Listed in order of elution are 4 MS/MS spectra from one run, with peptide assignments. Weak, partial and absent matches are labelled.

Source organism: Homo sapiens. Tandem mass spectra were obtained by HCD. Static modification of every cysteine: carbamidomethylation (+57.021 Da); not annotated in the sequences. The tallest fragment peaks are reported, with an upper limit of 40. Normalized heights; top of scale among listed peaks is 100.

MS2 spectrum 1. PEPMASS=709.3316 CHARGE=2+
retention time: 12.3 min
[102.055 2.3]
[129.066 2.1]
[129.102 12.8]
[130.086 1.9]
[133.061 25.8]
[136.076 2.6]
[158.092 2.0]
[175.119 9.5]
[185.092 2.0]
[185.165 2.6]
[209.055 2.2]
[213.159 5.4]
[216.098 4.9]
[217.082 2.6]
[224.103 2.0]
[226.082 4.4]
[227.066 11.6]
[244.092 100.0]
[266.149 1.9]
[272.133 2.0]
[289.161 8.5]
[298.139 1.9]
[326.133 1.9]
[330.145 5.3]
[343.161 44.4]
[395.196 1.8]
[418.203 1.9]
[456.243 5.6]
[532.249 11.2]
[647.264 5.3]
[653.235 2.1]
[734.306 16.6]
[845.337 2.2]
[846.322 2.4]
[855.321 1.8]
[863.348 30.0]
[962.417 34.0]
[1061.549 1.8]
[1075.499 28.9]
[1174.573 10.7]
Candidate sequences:
1. DQVLVESDNENR (99%)
Chemical formula: C56H92N18O25
Mass error: +0.4 ppm
Intensity explained: 83%
Neutral mass: 1416.649 Da
Fragment ions: 175.12 is y1 | 289.16 is y2 | 418.20 is y3 | 532.25 is y4 | 734.31 is y6 | 863.35 is y7 | 962.42 is y8 | 1075.50 is y9 | 1174.57 is y10 | 244.09 is b2 | 343.16 is b3 | 456.24 is b4 | 158.09 is y1-NH3 | 272.13 is y2-NH3 | 845.34 is y7-H2O | 846.32 is y7-NH3 | 226.08 is b2-H2O | 227.07 is b2-NH3 | 326.13 is b3-NH3 | 216.10 is a2 | 185.17 is int VL-CO | 213.16 is int VL | 217.08 is int ES | 102.06 is immonium E

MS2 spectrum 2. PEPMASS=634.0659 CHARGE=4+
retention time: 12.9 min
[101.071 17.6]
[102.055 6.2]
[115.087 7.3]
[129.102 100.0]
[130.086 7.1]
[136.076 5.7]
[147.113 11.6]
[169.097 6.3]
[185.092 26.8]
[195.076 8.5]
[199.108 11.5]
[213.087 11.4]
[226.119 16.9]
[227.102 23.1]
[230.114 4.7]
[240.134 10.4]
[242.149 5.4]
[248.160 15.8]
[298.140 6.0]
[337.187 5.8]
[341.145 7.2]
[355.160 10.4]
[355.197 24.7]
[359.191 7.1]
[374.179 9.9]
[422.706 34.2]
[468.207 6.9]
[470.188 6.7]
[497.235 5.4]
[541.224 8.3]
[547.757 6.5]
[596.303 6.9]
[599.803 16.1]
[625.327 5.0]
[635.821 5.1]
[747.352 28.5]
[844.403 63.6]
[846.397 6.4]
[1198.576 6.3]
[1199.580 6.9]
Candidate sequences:
1. DPQEAKPQEAAVAPEKPPASDETK (90%)
Chemical formula: C108H173N29O41
Mass error: +0.0 ppm
Intensity explained: 90%
Neutral mass: 2532.234 Da
Fragment ions: 147.11 is y1 | 248.16 is y2 | 747.35 is y7 | 374.18 is y7²⁺ | 844.40 is y8 | 422.71 is y8²⁺ | 599.80 is y11²⁺ | 213.09 is b2 | 341.15 is b3 | 470.19 is b4 | 541.22 is b5 | 547.76 is b10²⁺ | 596.30 is b17³⁺ | 129.10 is y1-H2O | 130.09 is y1-NH3 | 359.19 is y3-H2O | 195.08 is b2-H2O | 185.09 is a2 | 169.10 is int AP | 199.11 is int PE-CO | 226.12 is int PQ | 227.10 is int PE | 242.15 is int AAV | 298.14 is int APE | 337.19 is int PEK-H2O | 355.16 is int PQE | 355.20 is int PEK | 468.21 is int PPASD | 497.24 is int PQEAA | 101.07 is immonium Q | 102.06 is immonium E

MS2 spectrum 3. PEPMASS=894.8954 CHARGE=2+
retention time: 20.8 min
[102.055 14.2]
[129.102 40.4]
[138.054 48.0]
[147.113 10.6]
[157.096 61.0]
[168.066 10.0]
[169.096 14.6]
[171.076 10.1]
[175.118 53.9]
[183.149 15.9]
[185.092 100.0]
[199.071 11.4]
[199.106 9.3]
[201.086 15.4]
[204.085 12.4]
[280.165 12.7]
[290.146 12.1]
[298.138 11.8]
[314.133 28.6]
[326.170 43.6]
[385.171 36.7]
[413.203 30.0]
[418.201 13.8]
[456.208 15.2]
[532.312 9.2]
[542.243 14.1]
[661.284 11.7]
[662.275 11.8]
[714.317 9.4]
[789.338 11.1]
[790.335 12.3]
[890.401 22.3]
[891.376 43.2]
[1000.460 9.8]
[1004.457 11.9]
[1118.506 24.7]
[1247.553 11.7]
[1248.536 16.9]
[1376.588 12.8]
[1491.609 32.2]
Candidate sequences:
1. SPLDEENLTQEN[Deamidated]QDR (70%)
2. SPLDEENLTQ[Deamidated]ENQDR (25%)
Localization is not certain.
Neutral mass: 1787.776 Da
Fragment ions (first sequence): 175.12 is y1 | 290.15 is y2 | 418.20 is y3 | 662.28 is y5 | 790.34 is y6 | 891.38 is y7 | 1004.46 is y8 | 1118.51 is y9 | 1247.55 is y10 | 1376.59 is y11 | 1491.61 is y12 | 185.09 is b2 | 413.20 is b4 | 542.24 is b5 | 280.17 is b3-H2O | 157.10 is a2 | 326.17 is int PLD | 102.06 is immonium E

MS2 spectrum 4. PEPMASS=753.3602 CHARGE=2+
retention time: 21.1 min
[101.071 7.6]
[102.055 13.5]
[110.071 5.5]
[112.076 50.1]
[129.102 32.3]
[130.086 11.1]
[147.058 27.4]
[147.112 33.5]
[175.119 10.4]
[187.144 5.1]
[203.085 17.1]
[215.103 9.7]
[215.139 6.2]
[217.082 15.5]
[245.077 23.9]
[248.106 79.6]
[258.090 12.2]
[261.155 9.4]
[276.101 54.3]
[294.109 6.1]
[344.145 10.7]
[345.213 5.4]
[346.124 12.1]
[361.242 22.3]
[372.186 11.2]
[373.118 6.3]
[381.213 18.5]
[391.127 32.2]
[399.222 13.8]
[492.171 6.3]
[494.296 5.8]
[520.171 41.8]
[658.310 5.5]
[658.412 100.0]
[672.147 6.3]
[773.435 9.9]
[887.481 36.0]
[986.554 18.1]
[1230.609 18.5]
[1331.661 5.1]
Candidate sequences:
1. [Carbamyl]-MTDEVNDPSLTIK (99%)
Chemical formula: C62H104N16O25S
Mass error: -1.4 ppm
Intensity explained: 79%
Neutral mass: 1504.706 Da
Fragment ions: 147.11 is y1 | 361.24 is y3 | 658.41 is y6 | 773.44 is y7 | 887.48 is y8 | 986.55 is y9 | 1230.61 is y11 | 1331.66 is y12 | 276.10 is b2 | 391.13 is b3 | 520.17 is b4 | 129.10 is y1-H2O | 130.09 is y1-NH3 | 258.09 is b2-H2O | 373.12 is b3-H2O | 147.06 is a1 | 248.11 is a2 | 492.17 is a4 | 187.14 is int LT-CO | 215.14 is int LT | 217.08 is int TD | 245.08 is int DE | 344.15 is int DEV | 346.12 is int TDE | 399.22 is int PSLT | 102.06 is immonium E